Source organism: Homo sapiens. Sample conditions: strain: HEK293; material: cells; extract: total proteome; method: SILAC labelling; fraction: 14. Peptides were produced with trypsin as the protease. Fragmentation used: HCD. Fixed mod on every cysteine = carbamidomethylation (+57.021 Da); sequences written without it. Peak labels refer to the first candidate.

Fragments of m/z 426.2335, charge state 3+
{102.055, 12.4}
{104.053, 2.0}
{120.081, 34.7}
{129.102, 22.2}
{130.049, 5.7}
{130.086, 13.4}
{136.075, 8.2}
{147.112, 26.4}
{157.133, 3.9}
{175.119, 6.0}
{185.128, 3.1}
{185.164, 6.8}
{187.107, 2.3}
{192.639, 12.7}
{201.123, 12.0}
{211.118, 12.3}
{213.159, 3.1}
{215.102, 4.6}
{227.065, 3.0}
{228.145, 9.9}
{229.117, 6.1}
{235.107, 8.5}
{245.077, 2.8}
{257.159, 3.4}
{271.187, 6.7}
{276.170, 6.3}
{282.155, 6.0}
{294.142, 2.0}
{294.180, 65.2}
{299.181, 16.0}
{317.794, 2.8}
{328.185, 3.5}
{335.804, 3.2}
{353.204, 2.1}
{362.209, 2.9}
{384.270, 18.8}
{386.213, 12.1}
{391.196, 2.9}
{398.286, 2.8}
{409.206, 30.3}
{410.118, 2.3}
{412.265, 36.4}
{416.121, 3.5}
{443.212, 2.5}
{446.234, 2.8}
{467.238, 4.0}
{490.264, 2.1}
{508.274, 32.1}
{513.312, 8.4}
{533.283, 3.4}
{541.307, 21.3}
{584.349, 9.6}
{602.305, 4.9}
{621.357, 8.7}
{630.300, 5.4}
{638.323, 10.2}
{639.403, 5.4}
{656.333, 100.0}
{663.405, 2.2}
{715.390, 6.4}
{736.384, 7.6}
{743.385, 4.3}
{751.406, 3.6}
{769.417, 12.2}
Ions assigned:
102.055,Imm-E
120.081,Imm-F
129.102,y1-H2O
130.086,y1-NH3
147.112,y1
157.133,AL-CO internal
185.128,AL internal
185.164,LV-CO internal
187.107,VD-CO internal
201.123,DL-CO internal
211.118,b2-NH3
213.159,LV internal
215.102,VD internal
227.065,ED-H2O internal
228.145,b2
229.117,DL internal
245.077,ED internal
271.187,a3
276.170,y2-H2O
282.155,b3-NH3
294.180,y2
299.181,b3
328.185,DLV internal
384.270,a4
391.196,y3-H2O
409.206,y3
412.265,b4
443.212,DLVD internal
490.264,y4-H2O
508.274,y4
513.312,a5
541.307,b5
621.357,y5
638.323,b6-H2O
656.333,b6
736.384,y6
751.406,b7-H2O
769.417,b7
First choice: ARALEDLVDFK
Estimated probability: 99%
PTMs: none; Elemental formula: C57H93N15O18; Precursor mass error: -2.8 ppm; Organism: Homo sapiens; Observed mass: 1275.679 Da; Order not shown by the fragments: A1-R2